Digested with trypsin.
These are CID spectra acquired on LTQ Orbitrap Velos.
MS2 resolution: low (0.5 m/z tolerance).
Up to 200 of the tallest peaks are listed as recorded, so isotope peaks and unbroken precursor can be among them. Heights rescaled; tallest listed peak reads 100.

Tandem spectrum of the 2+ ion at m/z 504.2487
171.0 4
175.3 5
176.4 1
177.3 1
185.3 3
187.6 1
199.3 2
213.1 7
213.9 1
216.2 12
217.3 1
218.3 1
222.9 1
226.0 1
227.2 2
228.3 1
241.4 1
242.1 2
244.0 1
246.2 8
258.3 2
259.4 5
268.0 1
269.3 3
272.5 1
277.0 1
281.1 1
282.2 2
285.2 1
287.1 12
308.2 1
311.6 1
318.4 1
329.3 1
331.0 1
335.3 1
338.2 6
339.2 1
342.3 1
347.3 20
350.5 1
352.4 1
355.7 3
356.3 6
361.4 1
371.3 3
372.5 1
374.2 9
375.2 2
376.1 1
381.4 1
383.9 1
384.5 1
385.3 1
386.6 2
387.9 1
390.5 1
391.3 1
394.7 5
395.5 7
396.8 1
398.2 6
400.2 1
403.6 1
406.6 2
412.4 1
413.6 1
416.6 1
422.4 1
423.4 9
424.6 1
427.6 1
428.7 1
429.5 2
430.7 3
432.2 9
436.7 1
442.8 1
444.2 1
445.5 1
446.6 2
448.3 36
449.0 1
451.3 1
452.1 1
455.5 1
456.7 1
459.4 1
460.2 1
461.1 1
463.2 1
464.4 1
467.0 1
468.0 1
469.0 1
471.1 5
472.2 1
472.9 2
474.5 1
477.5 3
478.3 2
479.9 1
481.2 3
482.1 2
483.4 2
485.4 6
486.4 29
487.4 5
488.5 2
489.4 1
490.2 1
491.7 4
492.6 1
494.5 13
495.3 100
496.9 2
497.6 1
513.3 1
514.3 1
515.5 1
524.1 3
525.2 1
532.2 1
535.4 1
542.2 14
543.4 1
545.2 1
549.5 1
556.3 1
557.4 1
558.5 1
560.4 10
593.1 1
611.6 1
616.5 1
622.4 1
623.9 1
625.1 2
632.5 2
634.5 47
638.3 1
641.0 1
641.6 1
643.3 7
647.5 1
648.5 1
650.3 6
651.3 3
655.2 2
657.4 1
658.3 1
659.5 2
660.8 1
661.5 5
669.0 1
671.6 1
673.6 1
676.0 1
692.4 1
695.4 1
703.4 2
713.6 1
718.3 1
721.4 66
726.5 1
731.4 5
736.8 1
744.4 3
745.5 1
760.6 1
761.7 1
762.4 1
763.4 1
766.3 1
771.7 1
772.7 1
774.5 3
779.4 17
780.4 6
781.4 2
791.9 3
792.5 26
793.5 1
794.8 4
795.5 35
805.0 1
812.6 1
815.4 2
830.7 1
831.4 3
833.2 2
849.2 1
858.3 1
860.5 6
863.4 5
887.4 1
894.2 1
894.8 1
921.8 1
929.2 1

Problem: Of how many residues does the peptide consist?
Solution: The peptide has 10 residues.

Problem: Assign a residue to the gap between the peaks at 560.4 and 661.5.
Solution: Gap 101.1: threonine (T), residue mass 101.0.

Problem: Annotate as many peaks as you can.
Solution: 175.3 -> y1, 246.2 -> y2, 347.3 -> y3, 448.3 -> y4, 634.5 -> y5, 721.4 -> y6, 792.5 -> y7, 863.4 -> y8, 432.2 -> y8^2, 216.2 -> b3, 287.1 -> b4, 374.2 -> b5, 560.4 -> b6, 661.5 -> b7, 703.4 -> y6-H2O, 774.5 -> y7-H2O, 423.4 -> y8-H2O^2, 269.3 -> b4-H2O, 356.3 -> b5-H2O, 542.2 -> b6-H2O, 643.3 -> b7-H2O, 744.4 -> b8-H2O, 815.4 -> b9-H2O, 259.4 -> a4, 495.3 -> parent-H2O^2, 375.2 -> b5 isotope, 543.4 -> b6-H2O isotope, 745.5 -> b8-H2O isotope, 793.5 -> y7 isotope

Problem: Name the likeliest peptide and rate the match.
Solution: SGAASWTTAR
Estimated probability: 0.99
Close rivals: none found

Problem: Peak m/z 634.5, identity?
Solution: The peak at m/z 634.5 is y5: the last 5 residues (WTTAR), charge 1+.